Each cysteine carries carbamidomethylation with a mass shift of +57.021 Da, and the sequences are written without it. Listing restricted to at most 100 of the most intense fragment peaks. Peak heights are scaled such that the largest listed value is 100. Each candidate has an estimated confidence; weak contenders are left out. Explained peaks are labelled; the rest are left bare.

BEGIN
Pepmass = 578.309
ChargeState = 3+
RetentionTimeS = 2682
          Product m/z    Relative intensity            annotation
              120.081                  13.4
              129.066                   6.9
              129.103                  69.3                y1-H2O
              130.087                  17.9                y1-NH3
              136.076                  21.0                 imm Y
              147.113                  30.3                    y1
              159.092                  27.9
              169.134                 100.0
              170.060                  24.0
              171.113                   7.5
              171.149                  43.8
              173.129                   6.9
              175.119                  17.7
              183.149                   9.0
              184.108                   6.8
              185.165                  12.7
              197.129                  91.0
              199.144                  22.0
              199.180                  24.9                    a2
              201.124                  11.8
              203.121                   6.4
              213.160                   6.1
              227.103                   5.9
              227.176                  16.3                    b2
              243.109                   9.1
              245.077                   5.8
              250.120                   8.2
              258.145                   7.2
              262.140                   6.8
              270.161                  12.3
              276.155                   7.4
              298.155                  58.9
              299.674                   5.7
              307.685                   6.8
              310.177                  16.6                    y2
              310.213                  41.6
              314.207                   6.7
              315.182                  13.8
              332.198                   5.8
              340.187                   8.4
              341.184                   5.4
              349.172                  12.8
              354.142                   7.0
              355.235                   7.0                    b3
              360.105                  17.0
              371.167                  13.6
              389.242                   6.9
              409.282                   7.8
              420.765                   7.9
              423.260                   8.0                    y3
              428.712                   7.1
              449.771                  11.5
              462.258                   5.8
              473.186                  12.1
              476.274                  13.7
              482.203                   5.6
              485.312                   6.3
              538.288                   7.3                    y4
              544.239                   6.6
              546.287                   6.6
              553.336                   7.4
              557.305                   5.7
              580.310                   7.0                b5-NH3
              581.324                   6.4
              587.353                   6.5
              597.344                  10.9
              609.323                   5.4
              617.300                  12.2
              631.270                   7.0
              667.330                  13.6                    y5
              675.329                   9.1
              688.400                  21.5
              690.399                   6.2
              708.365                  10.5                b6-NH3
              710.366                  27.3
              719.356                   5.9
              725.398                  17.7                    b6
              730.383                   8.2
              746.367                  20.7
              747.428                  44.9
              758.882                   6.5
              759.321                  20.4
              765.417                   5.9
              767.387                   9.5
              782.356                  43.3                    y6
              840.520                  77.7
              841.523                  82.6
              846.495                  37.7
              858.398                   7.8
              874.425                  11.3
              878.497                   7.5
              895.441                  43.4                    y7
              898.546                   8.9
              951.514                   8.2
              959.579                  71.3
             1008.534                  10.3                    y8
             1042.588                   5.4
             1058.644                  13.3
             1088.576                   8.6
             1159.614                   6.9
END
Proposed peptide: LLQNQQIIDEDLYK (0.99)
Calculated mass: 1731.9043 Da
Cleavages seen: 10 of 13
Protein match: Penicillin-binding protein 1B (mrcB, A0A6L9JU33)
Location: 379-392
Order not shown by the fragments: N4-Q6

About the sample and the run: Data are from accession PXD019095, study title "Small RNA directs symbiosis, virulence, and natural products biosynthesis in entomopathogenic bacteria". Taxon: Photorhabdus laumondii. Proteins were subjected to digestion with trypsin. What were the spectra measured on? Q Exactive.